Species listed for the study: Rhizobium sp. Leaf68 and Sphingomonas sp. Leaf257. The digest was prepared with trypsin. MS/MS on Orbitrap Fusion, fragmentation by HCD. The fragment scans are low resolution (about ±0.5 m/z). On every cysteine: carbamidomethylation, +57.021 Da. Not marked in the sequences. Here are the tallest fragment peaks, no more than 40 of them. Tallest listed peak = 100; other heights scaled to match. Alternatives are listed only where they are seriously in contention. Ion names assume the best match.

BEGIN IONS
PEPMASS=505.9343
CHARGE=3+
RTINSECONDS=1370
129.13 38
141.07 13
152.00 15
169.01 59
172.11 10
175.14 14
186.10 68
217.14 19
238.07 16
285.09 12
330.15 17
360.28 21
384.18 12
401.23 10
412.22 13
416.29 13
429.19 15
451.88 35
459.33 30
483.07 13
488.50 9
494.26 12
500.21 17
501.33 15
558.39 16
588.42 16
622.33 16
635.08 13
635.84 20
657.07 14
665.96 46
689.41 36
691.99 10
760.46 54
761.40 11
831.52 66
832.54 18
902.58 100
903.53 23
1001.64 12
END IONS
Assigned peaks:
- y(1), 175.14
- b(2), 186.10
- b(4), 330.15
- y(3), 360.28
- b(5)-NH3, 384.18
- b(5), 401.23
- y(8)++, 416.29
- y(9)++, 451.88
- y(4), 459.33
- parent-H2O+++, 500.21
- y(11)++, 558.39
- y(5), 588.42
- y(13)++, 622.33
- y(14)-H2O++, 657.07
- y(14)++, 665.96
- y(6), 689.41
- y(7), 760.46
- y(7) isotope, 761.40
- y(8), 831.52
- y(8) isotope, 832.54
- y(9), 902.58
- y(9) isotope, 903.53
- y(10), 1001.64
Suggested sequence: GQSGANVAAATEVGKR
Posterior probability: 0.99
Other candidates: none found
Molecular formula: C61H106N22O23
Monoisotopic mass: 1514.7801 Da
Intensity explained: 69%
Backbone bonds with an ion: 13 of 15
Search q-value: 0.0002
Precursor neutral mass: 1514.781 Da
Order not shown by the fragments: G1-Q2, G14-K15